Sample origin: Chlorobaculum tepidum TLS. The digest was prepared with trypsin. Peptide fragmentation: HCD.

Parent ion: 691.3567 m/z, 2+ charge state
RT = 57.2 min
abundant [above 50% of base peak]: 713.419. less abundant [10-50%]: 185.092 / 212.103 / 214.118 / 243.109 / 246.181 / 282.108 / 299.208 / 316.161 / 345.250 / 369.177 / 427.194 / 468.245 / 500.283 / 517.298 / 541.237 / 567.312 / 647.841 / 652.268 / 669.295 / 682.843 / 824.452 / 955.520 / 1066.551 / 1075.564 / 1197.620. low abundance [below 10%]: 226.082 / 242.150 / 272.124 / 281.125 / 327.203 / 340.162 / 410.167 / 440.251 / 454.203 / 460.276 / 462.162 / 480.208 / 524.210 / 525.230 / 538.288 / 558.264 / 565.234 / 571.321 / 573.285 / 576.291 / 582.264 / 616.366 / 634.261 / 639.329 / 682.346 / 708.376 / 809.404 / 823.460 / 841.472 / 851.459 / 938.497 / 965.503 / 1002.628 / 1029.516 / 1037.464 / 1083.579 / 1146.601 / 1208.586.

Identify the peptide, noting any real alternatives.
* SPNQNQPVGDVVK	99%

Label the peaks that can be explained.
b2 at 185.092; internal PN at 212.103; internal NQ at 243.109; y2 at 246.181; internal VGD at 272.124; b3-18 at 281.125; b3-17 at 282.108; internal PNQ at 340.162; y3 at 345.250; internal PVGD at 369.177; b4-17 at 410.167; b4 at 427.194; internal PNQN at 454.203; y4 at 460.276; internal PVGDV at 468.245; y5 at 517.298; b5-17 at 524.210; b5 at 541.237; internal PVGDVV at 567.312; internal PNQNQ at 582.264; y6 at 616.366; y12-17^2+ at 639.329; y12^2+ at 647.841; b6-17 at 652.268; b6 at 669.295; precursor-18^2+ at 682.346; precursor-17^2+ at 682.843; y7 at 713.419; y8-18 at 823.460; y8-17 at 824.452; y8 at 841.472; y9-17 at 938.497; y9 at 955.520; b10 at 1037.464; y10-17 at 1066.551; y10 at 1083.579; y11 at 1197.620
Probable co-eluting peptide: AAAIQPSAESAPQAAHAPQQK (3+), giving b3 at 214.118; b4 at 327.203; y4 at 500.283; y5 at 571.321; y6 at 708.376; y10 at 1075.564; y11 at 1146.601